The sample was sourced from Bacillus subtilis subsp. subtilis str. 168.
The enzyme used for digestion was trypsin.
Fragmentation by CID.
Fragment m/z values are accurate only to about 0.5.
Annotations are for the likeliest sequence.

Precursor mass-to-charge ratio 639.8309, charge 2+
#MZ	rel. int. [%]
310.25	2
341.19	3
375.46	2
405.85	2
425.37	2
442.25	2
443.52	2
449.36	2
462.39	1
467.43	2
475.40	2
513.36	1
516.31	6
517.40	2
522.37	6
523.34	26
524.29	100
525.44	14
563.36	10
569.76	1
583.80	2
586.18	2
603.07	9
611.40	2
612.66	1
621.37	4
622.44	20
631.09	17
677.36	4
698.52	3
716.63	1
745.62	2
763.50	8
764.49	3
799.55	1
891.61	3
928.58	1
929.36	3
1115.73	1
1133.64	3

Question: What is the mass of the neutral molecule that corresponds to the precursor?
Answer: A neutral mass of 1277.647 Da follows from (m/z − 1.00728) × 2.

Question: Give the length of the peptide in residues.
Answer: Peptide length = 11 residues.

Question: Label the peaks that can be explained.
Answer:
  631.09 precursor-H2O++
  563.36 y5
  763.50 y7
  516.31 b4
  891.61 y8
  764.49 y7 isotope
  698.52 b6-H2O
  929.36 b8-NH3
  586.18 b5-NH3
  517.40 b4 isotope

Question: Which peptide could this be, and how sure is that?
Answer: (-17.03)-QIYQSITESVK, probability 99%

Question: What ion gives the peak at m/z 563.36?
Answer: m/z 563.36 is due to y5, that is, the last 5 residues (TESVK), charge 1+.

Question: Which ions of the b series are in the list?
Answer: b4.

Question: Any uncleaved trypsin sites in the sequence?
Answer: No missed cleavages.

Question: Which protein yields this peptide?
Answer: Uncharacterized protein YeaA (yeaA, O34803), residues 220 to 230.